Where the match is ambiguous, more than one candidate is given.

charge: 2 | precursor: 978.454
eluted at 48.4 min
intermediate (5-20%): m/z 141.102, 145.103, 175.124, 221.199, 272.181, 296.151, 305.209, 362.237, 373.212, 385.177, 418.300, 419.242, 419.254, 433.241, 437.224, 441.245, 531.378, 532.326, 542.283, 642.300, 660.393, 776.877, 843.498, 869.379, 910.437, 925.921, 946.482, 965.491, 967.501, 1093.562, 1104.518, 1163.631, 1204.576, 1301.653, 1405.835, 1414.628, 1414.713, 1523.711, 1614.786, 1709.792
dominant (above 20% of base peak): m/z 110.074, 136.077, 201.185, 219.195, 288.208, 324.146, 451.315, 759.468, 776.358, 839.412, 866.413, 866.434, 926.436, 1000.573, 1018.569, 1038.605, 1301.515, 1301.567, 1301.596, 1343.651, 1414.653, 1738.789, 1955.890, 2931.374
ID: [iTRAQ8plex]-GGPYC[Carbamidomethyl]AFEDLHWLS
Estimated probability: 99%
Lower-ranked matches: none
Modifications: an iTRAQ 8-plex tag on the N-terminus and carbamidomethylation on C5; Formula: C83[13C]7H126N21[15N]O25S; Calculated monoisotopic mass: 1954.9190 Da; Backbone bonds with an ion: 7 of 13; Source protein: Dipeptidylpeptidase IV N-terminal domain-containing protein (Ahy_A08g038268, A0A445BT13); Position in protein: 673-686; Measured neutral mass: 1954.893 Da
Annotation:
| m/z | ion |
|---|---|
| 542.28 | y_4 |
| 362.24 | b_1 |
| 419.25 | b_2 |
| 839.41 | b_5 |
| 910.44 | b_6 |
| 1301.57 | b_9 |
| 1414.65 | b_10 |
| 776.36 | b_11(2+) |
| 110.07 | imm H |
| 136.08 | imm Y |

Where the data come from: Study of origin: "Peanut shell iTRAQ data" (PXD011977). Sampled organism(s): Arachis hypogaea. Experimental condition: run type: fraction series; material: shell; extract: high-pH reversed-phase peptide fraction; itraq channels: mixed treatment conditions. Proteolysis was carried out with trypsin. MS instrument: TripleTOF 5600.